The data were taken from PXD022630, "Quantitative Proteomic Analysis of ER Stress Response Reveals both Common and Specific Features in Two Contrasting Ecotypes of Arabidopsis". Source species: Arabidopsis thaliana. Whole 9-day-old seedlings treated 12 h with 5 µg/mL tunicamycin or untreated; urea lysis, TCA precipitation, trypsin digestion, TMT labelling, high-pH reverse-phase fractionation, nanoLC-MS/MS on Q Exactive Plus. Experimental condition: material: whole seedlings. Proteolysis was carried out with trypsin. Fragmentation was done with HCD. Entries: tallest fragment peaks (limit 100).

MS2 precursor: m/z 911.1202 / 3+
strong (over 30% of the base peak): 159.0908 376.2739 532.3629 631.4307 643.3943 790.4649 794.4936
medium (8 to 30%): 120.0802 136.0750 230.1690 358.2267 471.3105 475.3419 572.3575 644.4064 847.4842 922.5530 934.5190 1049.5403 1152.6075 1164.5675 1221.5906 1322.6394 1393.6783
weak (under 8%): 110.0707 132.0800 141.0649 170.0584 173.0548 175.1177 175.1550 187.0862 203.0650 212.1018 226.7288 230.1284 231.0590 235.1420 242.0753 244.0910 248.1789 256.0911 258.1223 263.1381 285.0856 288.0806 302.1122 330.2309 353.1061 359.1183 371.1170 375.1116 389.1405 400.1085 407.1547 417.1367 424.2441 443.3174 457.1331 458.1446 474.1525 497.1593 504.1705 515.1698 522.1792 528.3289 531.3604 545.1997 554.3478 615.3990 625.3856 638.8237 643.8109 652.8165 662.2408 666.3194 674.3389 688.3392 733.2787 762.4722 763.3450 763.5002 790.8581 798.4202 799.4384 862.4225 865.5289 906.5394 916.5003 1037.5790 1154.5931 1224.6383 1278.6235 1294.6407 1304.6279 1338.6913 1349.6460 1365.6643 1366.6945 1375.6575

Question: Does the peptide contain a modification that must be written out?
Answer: Affirmative: a TMT 6/10/11-plex tag on the N-terminus and a TMT 6/10/11-plex tag on K22.

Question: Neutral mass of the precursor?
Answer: Multiplying (m/z − 1.00728) by 3 gives a neutral mass of 2730.339 Da.

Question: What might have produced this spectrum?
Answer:
1. [+229.1629]-QLTAFGSDDGTAWDDGAYVGVK[+229.1629] (99%)

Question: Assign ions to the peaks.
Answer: 120.08 is immonium F | 136.08 is immonium Y | 159.09 is immonium W | 173.05 is int(DG) | 203.07 is int(SD) | 230.13 is int(AW-CO) | 230.17 is intact tag | 231.06 is int(DD) | 235.14 is int(YV-CO) | 244.09 is int(DGA) | 258.12 is int(AW) | 263.14 is int(YV) | 288.08 is int(DDG) | 302.11 is int(WD) | 330.23 is a1 | 358.23 is b1 | 359.12 is int(DDGA) | 375.11 is int(GSDD) | 376.27 is y1 | 407.15 is int(FGSD) | 417.14 is int(WDD) | 443.32 is a2 | 471.31 is b2 | 474.15 is int(WDDG) | 475.34 is y2 | 532.36 is y3 | 554.35 is b3-H2O | 572.36 is b3 | 615.40 is a4 | 625.39 is b4-H2O | 631.43 is y4 | 643.39 is b4 | 644.41 is b4 13C | 762.47 is a5 | 790.46 is b5 | 794.49 is y5 | 847.48 is b6 | 865.53 is y6 | 916.50 is b7-H2O | 922.55 is y7 | 934.52 is b7 | 1037.58 is y8 | 1049.54 is b8 | 1152.61 is y9 | 1164.57 is b9 | 1221.59 is b10 | 1294.64 is a11 | 1304.63 is b11-H2O | 1322.64 is b11 | 1338.69 is y10 | 1365.66 is a12 | 1375.66 is b12-H2O | 1393.68 is b12

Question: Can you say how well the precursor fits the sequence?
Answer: The calculated m/z equals 911.1254; accordingly, the error equals -5.7 ppm.

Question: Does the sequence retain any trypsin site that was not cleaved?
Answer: No site was missed.

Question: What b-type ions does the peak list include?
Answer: b1, b2, b3, b4, b5, b6, b7, b8, b9, b10, b11 and b12.

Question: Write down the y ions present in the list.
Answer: y1, y2, y3, y4, y5, y6, y7, y8, y9 and y10.